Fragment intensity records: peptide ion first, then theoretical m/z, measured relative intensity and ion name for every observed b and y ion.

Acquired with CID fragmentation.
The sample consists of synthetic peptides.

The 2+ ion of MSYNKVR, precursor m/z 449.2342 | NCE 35
175.119 24 y1
219.080 17 b2
258.666 2 y4^2
274.187 26 y2
312.644 2 b5^2
340.198 83 y5^2
362.178 3 b6^2
382.143 4 b3
383.714 100 y6^2
402.282 28 y3
496.186 9 b4
516.325 55 y4
624.281 9 b5
679.389 90 y5
723.349 22 b6
766.421 94 y6

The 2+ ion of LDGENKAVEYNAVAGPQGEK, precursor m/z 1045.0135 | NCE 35
333.177 6 y3
415.182 2 b4
461.235 1 y4
529.225 7 b5
558.288 26 y5
560.269 2 b10^2
567.283 1 y11^2
615.310 82 y6
617.291 5 b11^2
631.804 1 y12^2
657.320 19 b6
681.338 1 y13^2
686.347 92 y7
702.344 1 b13^2
728.357 38 b7
766.373 1 b15^2
785.415 36 y8
814.899 1 b16^2
827.426 49 b8
856.452 28 y9
878.929 1 b17^2
907.439 3 b18^2
956.468 36 b9
970.495 44 y10
988.471 8 y19^2
1119.532 21 b10
1133.559 74 y11
1233.575 9 b11
1262.601 100 y12
1304.612 13 b12
1361.670 73 y13
1403.680 33 b13
1432.707 67 y14
1474.717 26 b14
1531.739 11 b15
1560.802 6 y15
1628.792 1 b16
1674.845 1 y16
1756.850 5 b17
1813.871 1 b18
1942.914 1 b19

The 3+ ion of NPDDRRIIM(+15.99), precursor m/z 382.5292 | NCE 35
166.053 22 y1
212.103 2 b2
274.665 1 y4^2
279.137 1 y2
327.130 9 b3
352.715 7 y5^2
377.683 1 b6^2
392.221 1 y3
410.229 29 y6^2
434.225 4 b7^2
442.157 4 b4
467.742 12 y7^2
490.767 100 b8^2
516.269 71 y8^2
598.258 1 b5
754.359 1 b6

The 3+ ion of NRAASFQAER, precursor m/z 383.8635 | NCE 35
136.079 1 b2^2
152.584 1 y2^2
171.598 1 b3^2
175.119 4 y1
188.103 2 y3^2
207.116 4 b4^2
250.632 3 b5^2
252.132 19 y4^2
271.151 3 b2
304.162 15 y2
324.167 29 b6^2
325.666 18 y5^2
342.188 3 b3
369.182 15 y6^2
375.199 100 y3
388.196 14 b7^2
404.701 1 y7^2
413.226 14 b4
423.714 16 b8^2
440.220 3 y8^2
488.236 3 b9^2
500.258 19 b5
503.257 44 y4
518.270 24 y9^2
647.326 12 b6
650.326 2 y5
737.358 2 y6
775.385 1 b7
808.395 1 y7

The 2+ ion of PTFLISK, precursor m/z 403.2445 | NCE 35
147.113 4 y1
199.108 24 b2
234.145 10 y2
304.194 1 y5^2
346.176 4 b3
347.229 9 y3
354.718 1 y6^2
459.260 11 b4
460.313 14 y4
572.344 7 b5
607.381 100 y5
659.376 4 b6
708.429 49 y6

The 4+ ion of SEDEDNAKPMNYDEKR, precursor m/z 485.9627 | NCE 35
152.111 1 y2^2
175.119 1 y1
183.099 1 y4^3
217.082 7 b2
274.145 1 y4^2
275.468 1 y6^3
303.214 1 y2
332.109 1 b3
351.499 1 y8^3
355.677 1 y5^2
394.197 1 y9^3
412.698 1 y6^2
417.877 1 y10^3
432.257 1 y3
445.180 1 b8^2
455.891 1 y11^3
461.151 1 b4
494.233 1 y12^3
526.745 3 y8^2
537.247 4 y13^3
547.283 1 y4
559.227 1 b10^2
575.590 100 y14^3
576.178 100 b5
589.577 1 b15^3
590.793 1 y9^2
616.248 1 b11^2
618.604 3 y15^3
626.311 1 y10^2
683.333 1 y11^2
690.221 1 b6
697.780 1 b12^2
710.347 1 y5
740.846 3 y12^2
755.294 1 b13^2
761.258 1 b7
805.367 1 y13^2
819.815 1 b14^2
824.390 1 y6
883.862 1 b15^2
889.353 1 b8
955.430 1 y7
1052.483 1 y8
1117.447 1 b10

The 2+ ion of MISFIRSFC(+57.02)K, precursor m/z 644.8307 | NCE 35
245.132 11 b2
307.143 10 y2
332.164 6 b3
349.176 1 y5^2
418.228 1 b7^2
454.212 4 y3
479.232 13 b4
479.252 13 y7^2
491.763 1 b8^2
522.768 99 y8^2
541.244 13 y4
571.778 2 b9^2
579.310 29 y9^2
592.316 2 b5
697.345 24 y5
748.417 12 b6
810.429 24 y6
835.449 5 b7
957.497 18 y7
982.518 25 b8
1044.530 100 y8
1142.549 20 b9
1157.614 5 y9

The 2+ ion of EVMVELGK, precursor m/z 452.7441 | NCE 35
147.113 1 y1
204.134 13 y2
223.634 1 y4^2
229.118 4 b2
273.168 1 y5^2
317.218 21 y3
338.689 21 y6^2
360.159 2 b3
446.261 100 y4
459.227 1 b4
545.329 25 y5
588.270 1 b5
676.370 17 y6
701.354 1 b6
758.375 1 b7
775.438 1 y7

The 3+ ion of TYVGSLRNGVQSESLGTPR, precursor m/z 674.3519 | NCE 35
265.118 26 b2
272.166 14 y5^2
272.172 14 y2
364.187 12 b3
373.219 23 y3
380.203 1 y7^2
389.216 5 b7^2
421.208 2 b4
430.241 100 y4
446.238 2 b8^2
487.749 9 y9^2
508.240 1 b5
524.283 18 b10^2
537.283 6 y10^2
543.325 24 y5
588.312 32 b11^2
621.324 17 b6
622.815 16 y12^2
630.357 75 y6
631.828 29 b12^2
696.349 65 b13^2
700.866 11 y13^2
739.865 36 b14^2
757.408 9 y14^2
759.400 11 y7
777.425 6 b7
796.407 56 b15^2
800.924 9 y15^2
824.918 38 b16^2
829.434 84 y16^2
846.432 27 y8
875.442 39 b17^2
891.468 8 b8
923.968 3 b18^2
948.490 3 b9
960.500 6 y18^2
974.490 21 y9
1047.558 14 b10
1073.559 1 y10
1130.580 1 y11
1175.617 3 b11
1244.623 1 y12
1262.649 1 b12
1391.691 1 b13